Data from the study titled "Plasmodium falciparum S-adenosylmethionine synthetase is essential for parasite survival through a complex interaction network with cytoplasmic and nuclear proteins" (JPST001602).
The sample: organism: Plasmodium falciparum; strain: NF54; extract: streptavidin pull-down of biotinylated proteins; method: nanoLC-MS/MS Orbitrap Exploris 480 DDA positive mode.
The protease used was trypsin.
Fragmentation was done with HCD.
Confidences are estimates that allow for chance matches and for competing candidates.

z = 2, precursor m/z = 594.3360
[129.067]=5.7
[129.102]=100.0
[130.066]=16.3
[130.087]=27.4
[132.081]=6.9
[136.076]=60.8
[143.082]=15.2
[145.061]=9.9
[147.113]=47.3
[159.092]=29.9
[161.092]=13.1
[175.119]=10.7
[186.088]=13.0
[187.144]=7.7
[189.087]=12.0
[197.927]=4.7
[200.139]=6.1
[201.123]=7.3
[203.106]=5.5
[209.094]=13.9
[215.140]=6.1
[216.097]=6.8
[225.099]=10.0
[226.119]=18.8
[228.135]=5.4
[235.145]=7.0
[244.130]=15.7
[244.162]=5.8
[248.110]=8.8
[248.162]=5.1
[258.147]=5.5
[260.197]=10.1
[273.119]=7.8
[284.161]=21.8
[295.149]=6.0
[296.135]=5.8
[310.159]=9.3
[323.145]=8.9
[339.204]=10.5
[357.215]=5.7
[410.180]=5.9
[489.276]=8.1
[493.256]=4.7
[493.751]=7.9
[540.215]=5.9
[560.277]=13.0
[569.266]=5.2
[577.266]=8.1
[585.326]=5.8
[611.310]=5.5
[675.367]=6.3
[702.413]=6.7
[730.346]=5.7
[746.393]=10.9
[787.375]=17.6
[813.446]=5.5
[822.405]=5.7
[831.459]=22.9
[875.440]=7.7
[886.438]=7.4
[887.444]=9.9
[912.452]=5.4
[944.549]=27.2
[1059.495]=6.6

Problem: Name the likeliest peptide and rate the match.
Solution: DKLENLNTIK
Chance of being right: 99%
Could also be: none close

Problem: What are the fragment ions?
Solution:
* 147.113 = y1
* 260.197 = y2
* 702.413 = y6
* 831.459 = y7
* 944.549 = y8
* 244.130 = b2
* 357.215 = b3
* 129.102 = y1-H2O
* 130.087 = y1-NH3
* 813.446 = y7-H2O
* 226.119 = b2-H2O
* 339.204 = b3-H2O
* 585.326 = parent-H2O++

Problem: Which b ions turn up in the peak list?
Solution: b2 and b3.

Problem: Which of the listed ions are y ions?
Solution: y1, y2, y6, y7 and y8.

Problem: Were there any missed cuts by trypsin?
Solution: 1 altogether: after K2.